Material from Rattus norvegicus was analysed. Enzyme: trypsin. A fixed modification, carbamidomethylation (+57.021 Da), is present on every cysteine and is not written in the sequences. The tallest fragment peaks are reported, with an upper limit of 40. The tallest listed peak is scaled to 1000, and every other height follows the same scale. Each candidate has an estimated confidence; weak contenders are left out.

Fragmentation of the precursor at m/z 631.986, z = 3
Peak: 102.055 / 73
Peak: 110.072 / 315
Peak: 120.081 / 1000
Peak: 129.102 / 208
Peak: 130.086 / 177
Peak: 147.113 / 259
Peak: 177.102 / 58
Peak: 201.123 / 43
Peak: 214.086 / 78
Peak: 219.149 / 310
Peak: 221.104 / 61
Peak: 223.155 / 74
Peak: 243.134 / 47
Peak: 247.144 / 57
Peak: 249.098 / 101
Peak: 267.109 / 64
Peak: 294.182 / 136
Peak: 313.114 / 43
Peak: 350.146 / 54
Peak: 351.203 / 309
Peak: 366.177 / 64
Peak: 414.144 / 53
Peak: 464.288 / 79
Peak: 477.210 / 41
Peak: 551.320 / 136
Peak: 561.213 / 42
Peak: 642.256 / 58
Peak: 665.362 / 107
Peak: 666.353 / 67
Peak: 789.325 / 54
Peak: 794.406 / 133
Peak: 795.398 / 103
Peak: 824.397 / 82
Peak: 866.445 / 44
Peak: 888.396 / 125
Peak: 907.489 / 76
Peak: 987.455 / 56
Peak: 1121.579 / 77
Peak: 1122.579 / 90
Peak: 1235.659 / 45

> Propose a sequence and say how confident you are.
  VFM(+15.99)Q(+0.98)HIDVLENSLGFK, good

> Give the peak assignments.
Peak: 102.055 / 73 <Imm-E>
Peak: 110.072 / 315 <Imm-H>
Peak: 120.081 / 1000 <Imm-F>
Peak: 129.102 / 208 <y1-H2O>
Peak: 130.086 / 177 <y1-NH3>
Peak: 147.113 / 259 <y1>
Peak: 177.102 / 58 <unknown>
Peak: 201.123 / 43 <SL internal>
Peak: 214.086 / 78 <unknown>
Peak: 219.149 / 310 <a2>
Peak: 221.104 / 61 <unknown>
Peak: 223.155 / 74 <unknown>
Peak: 243.134 / 47 <LE internal>
Peak: 247.144 / 57 <b2>
Peak: 249.098 / 101 <unknown>
Peak: 267.109 / 64 <Q(+0.98)H internal>
Peak: 294.182 / 136 <y2>
Peak: 313.114 / 43 <unknown>
Peak: 350.146 / 54 <unknown>
Peak: 351.203 / 309 <y3>
Peak: 366.177 / 64 <HID internal>
Peak: 414.144 / 53 <M(+15.99)Q(+0.98)H internal>
Peak: 464.288 / 79 <y4>
Peak: 477.210 / 41 <unknown>
Peak: 551.320 / 136 <y5>
Peak: 561.213 / 42 <FM(+15.99)Q(+0.98)H internal>
Peak: 642.256 / 58 <unknown>
Peak: 665.362 / 107 <y6>
Peak: 666.353 / 67 <unknown>
Peak: 789.325 / 54 <unknown>
Peak: 794.406 / 133 <y7>
Peak: 795.398 / 103 <unknown>
Peak: 824.397 / 82 <b7-CH4SO>
Peak: 866.445 / 44 <unknown>
Peak: 888.396 / 125 <b7>
Peak: 907.489 / 76 <y8>
Peak: 987.455 / 56 <b8>
Peak: 1121.579 / 77 <y10>
Peak: 1122.579 / 90 <y10 isotope>
Peak: 1235.659 / 45 <unknown>

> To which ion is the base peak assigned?
Ion: Imm-F. m/z: 120.081. Corresponds to the immonium ion of phenylalanine.

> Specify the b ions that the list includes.
b2, b7 and b8.